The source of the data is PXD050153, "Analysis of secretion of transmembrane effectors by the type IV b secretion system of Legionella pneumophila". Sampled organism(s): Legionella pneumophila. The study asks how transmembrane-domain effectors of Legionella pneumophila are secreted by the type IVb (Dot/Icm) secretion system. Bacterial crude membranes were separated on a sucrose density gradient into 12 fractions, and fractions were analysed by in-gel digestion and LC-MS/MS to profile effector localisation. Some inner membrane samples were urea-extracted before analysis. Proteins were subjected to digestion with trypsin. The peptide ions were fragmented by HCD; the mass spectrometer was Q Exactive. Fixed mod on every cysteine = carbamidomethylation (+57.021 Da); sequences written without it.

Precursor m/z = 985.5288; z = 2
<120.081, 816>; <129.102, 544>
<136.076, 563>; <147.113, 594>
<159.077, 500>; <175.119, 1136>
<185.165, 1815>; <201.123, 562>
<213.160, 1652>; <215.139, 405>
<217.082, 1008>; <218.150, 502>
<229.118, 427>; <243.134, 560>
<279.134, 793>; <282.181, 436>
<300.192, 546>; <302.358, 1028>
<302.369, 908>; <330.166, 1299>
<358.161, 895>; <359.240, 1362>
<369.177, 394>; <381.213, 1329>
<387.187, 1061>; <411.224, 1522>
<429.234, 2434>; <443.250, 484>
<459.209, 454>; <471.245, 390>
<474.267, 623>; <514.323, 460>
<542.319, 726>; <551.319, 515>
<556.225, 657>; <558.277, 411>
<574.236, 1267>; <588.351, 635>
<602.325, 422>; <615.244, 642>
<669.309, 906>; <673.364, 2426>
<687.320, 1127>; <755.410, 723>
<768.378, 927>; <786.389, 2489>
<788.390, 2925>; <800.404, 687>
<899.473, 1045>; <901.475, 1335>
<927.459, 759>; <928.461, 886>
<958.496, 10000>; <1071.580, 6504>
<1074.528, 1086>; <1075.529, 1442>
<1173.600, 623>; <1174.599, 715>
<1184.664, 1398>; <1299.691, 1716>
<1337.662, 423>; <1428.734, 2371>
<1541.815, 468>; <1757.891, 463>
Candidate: VISEIEDIIGLDAQDAIR
Probability correct: 99%
Modified residues: none
Molecular formula: C85H144N22O31
Calculated mass: 1969.0368 Da
Matched intensity: 70%
Backbone bonds with an ion: 15 of 17
Protein: Elongation factor 4 (lepA, Q5ZUD2)
Location: 155-172
Measured neutral mass: 1969.043 Da
Order taken from the database: V1-I2, A16-I17
Identified fragments:
<120.081, 816> unassigned; <129.102, 544> unassigned
<136.076, 563> unassigned; <147.113, 594> unassigned
<159.077, 500> unassigned; <175.119, 1136> y1
<185.165, 1815> a2; <201.123, 562> internal IS
<213.160, 1652> b2; <215.139, 405> internal EI-CO
<217.082, 1008> internal SE; <218.150, 502> unassigned
<229.118, 427> internal DI; <243.134, 560> internal EI
<279.134, 793> unassigned; <282.181, 436> b3-H2O
<300.192, 546> b3; <302.358, 1028> unassigned
<302.369, 908> unassigned; <330.166, 1299> internal ISE
<358.161, 895> internal IED; <359.240, 1362> y3
<369.177, 394> unassigned; <381.213, 1329> unassigned
<387.187, 1061> unassigned; <411.224, 1522> b4-H2O
<429.234, 2434> b4; <443.250, 484> internal ISEI
<459.209, 454> internal SEIE; <471.245, 390> internal IEDI
<474.267, 623> y4; <514.323, 460> a5
<542.319, 726> b5; <551.319, 515> unassigned
<556.225, 657> unassigned; <558.277, 411> unassigned
<574.236, 1267> unassigned; <588.351, 635> unassigned
<602.325, 422> y5; <615.244, 642> unassigned
<669.309, 906> unassigned; <673.364, 2426> y6
<687.320, 1127> unassigned; <755.410, 723> unassigned
<768.378, 927> b7-H2O; <786.389, 2489> b7
<788.390, 2925> y7; <800.404, 687> unassigned
<899.473, 1045> b8; <901.475, 1335> y8
<927.459, 759> unassigned; <928.461, 886> unassigned
<958.496, 10000> y9; <1071.580, 6504> y10
<1074.528, 1086> unassigned; <1075.529, 1442> unassigned
<1173.600, 623> unassigned; <1174.599, 715> unassigned
<1184.664, 1398> y11; <1299.691, 1716> y12
<1337.662, 423> unassigned; <1428.734, 2371> y13
<1541.815, 468> y14; <1757.891, 463> y16